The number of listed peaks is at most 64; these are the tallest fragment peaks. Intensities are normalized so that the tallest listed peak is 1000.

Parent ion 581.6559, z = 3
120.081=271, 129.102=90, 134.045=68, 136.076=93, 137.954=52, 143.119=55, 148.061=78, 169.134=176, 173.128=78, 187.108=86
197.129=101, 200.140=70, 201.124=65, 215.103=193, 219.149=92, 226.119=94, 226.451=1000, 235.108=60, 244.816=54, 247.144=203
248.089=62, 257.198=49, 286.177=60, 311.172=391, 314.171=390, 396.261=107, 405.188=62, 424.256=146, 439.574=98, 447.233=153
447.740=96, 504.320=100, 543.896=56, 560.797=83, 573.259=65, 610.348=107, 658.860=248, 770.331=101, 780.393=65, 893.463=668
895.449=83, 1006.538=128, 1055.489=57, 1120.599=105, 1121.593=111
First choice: VDVIPVNLPGEHGQRL 90%
Elemental formula: C77H127N23O23
Calculated monoisotopic mass: 1741.9475 Da
Matched intensity: 44%
Protein: Fibronectin (FN1, P02751)
Organism: Homo sapiens
Measured neutral mass: 1741.946 Da
Residues whose order the peaks leave open: V1-D2, P5-V6, P9-E11, H12-L16
Fragment ions:
* 187.11 = a(2)
* 215.10 = b(2)
* 286.18 = a(3)
* 311.17 = internal PVN
* 314.17 = b(3)
* 424.26 = internal IPVN
* 447.23 = y(8)^2
* 560.80 = y(10)^2
* 610.35 = y(5)
* 658.86 = y(12)^2
* 893.46 = y(8)
* 1006.54 = y(9)
* 1120.60 = y(10)
* 1121.59 = y(10) iso1

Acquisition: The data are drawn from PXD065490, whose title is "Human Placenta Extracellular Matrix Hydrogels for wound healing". The sample under study is from Homo sapiens. Sample details: material: decellularized placental extracellular matrix. Protein cleavage by trypsin. Instrument: Orbitrap Exploris 480.